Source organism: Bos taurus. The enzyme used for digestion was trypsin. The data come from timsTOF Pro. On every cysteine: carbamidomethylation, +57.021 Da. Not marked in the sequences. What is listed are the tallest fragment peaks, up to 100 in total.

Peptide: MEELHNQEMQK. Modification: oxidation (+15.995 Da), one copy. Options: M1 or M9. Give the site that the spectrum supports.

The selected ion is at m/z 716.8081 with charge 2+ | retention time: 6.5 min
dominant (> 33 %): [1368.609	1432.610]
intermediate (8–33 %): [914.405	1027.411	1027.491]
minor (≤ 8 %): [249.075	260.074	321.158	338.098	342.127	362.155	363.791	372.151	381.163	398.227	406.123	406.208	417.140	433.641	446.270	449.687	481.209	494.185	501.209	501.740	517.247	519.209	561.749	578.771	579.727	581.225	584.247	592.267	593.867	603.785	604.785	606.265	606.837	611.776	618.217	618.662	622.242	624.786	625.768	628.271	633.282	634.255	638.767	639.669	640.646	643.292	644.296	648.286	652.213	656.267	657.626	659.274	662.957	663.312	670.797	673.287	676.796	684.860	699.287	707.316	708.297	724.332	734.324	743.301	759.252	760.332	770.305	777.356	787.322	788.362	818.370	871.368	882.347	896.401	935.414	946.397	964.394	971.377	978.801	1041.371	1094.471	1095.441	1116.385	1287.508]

site: M1 | peptide: M(+15.99)EELHNQEMQK. There is a fit between y(7) at 914.405, b(8) at 1027.411 and y(8) at 1027.491 and M1, and none between y(7) at 914.405, b(8) at 1027.411 and y(8) at 1027.491 and M9.

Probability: 0.99
Peak labels: 1432.610 -> precursor | 914.405 -> y(7) | 1027.491 -> y(8) | 1027.411 -> b(8) | 708.297 -> precursor-NH3 2+ | 406.123 -> b(3) | 628.271 -> a(5) | 777.356 -> y(6) | 406.208 -> y(3) | 592.267 -> b(5)-CH4SO | 760.332 -> y(6)-NH3 | 519.209 -> b(4) | 663.312 -> y(5) | 656.267 -> b(5) | 342.127 -> b(3)-CH4SO | 449.687 -> b(7) 2+ | 578.771 -> y(9) 2+ | 643.292 -> y(10) 2+ | 579.727 -> b(9) 2+ | 517.247 -> y(4)-H2O | 372.151 -> internal NQE | 770.305 -> b(6) | 896.401 -> y(7)-H2O